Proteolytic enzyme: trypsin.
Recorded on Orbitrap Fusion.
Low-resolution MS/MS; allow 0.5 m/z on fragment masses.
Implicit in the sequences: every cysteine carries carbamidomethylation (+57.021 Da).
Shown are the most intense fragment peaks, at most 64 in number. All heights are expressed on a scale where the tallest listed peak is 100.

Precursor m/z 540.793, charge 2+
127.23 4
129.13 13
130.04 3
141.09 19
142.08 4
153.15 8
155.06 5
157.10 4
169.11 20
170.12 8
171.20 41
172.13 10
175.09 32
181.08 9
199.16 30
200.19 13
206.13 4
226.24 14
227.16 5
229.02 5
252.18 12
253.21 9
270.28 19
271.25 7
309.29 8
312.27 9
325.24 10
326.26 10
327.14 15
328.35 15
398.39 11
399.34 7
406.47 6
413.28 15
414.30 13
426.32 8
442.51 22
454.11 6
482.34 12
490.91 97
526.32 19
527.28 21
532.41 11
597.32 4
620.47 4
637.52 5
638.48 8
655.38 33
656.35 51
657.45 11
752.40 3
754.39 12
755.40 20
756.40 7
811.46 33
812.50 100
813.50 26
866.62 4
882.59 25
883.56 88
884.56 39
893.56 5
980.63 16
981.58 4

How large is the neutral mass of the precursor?
1079.571 Da. Working: subtract the proton mass 1.00728 from the m/z, then multiply by 2.

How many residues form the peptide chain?
10 amino acid residues.

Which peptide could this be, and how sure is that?
TPAGVEITHR
ID confidence: almost certain

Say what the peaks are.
{"171.20": "a2", "655.38": "y5", "811.46": "y7", "175.09": "y1", "199.16": "b2", "882.59": "y8", "527.28": "a6", "270.28": "b3", "526.32": "y4", "328.35": "y5++", "413.28": "y3", "327.14": "b4", "754.39": "y6", "252.18": "b3-H2O", "181.08": "b2-H2O", "312.27": "y2", "309.29": "b4-H2O", "638.48": "y5-NH3", "426.32": "b5", "406.47": "y7++", "157.10": "y1-H2O", "752.40": "b8-NH3"}

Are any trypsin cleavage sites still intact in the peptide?
It has none.

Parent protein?
Acyl-CoA ligase FadD31 (MSMEI_4769, I7FR23), residues 228 to 237 (other genes whose proteins hold it: 3).

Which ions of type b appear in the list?
b2, b3, b4 and b5.

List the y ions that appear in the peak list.
y1, y2, y3, y4, y5, y6, y7 and y8.